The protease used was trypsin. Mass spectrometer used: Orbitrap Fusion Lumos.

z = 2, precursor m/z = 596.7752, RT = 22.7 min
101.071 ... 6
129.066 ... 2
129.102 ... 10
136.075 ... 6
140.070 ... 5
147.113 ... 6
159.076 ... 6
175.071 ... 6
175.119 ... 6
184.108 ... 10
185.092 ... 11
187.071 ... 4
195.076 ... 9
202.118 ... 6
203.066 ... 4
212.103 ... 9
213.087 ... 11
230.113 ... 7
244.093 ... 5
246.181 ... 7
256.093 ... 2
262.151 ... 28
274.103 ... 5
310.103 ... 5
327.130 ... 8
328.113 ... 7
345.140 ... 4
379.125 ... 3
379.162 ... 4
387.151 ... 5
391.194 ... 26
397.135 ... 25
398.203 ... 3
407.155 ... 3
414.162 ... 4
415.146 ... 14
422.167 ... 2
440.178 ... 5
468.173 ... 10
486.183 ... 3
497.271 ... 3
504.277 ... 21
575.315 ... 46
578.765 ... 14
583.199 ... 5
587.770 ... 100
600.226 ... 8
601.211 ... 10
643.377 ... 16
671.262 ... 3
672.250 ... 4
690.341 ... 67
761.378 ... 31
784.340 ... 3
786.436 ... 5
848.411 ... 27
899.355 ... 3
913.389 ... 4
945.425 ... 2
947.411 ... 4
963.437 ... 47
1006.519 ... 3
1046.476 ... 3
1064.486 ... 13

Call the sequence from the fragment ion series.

The uncharged mass of the precursor at m/z 596.7752 (2+) is 1191.536 Da.

y ladder from the C-terminus, baseline water + proton = 19.018:
y1 175.119: +156.101 = R
y2 262.151: +87.032 = S
y3 391.194: +129.043 = E
y4 504.277: +113.083 = L/I
y5 575.315: +71.038 = A
y6 690.341: +115.026 = D
y7 761.378: +71.037 = A
y8 848.411: +87.033 = S
y9 963.437: +115.026 = D
y10 1064.486: +101.049 = T
From the end of the y ladder to the whole peptide (MH+): 128.06 = Q

b series, read from the N-terminus, starting from a proton (1.007):
b2 230.113: +229.106 = perhaps Q + T (order unknown)
b3 345.140: +115.027 = D

Calculated mass 1191.537 Da; matched peptide QTDSADAIESR. The masses do not tell L from I, so that choice is not read from the ladders.

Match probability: 99%
What each peak is: 175.12 (y1) | 262.15 (y2) | 391.19 (y3) | 504.28 (y4) | 575.32 (y5) | 690.34 (y6) | 761.38 (y7) | 848.41 (y8) | 963.44 (y9) | 1064.49 (y10) | 230.11 (b2) | 345.14 (b3) | 945.43 (y9-H2O) | 1046.48 (y10-H2O) | 212.10 (b2-H2O) | 213.09 (b2-NH3) | 327.13 (b3-H2O) | 328.11 (b3-NH3) | 414.16 (b4-H2O) | 415.15 (b4-NH3) | 486.18 (b5-NH3) | 600.23 (b6-H2O) | 601.21 (b6-NH3) | 671.26 (b7-H2O) | 672.25 (b7-NH3) | 784.34 (b8-H2O) | 913.39 (b9-H2O) | 101.07 (a1) | 202.12 (a2) | 587.77 (p-H2O 2+) | 159.08 (SA internal) | 175.07 (DS-CO internal) | 187.07 (AD internal) | 203.07 (DS internal) | 256.09 (DSA-H2O internal) | 274.10 (DSA internal)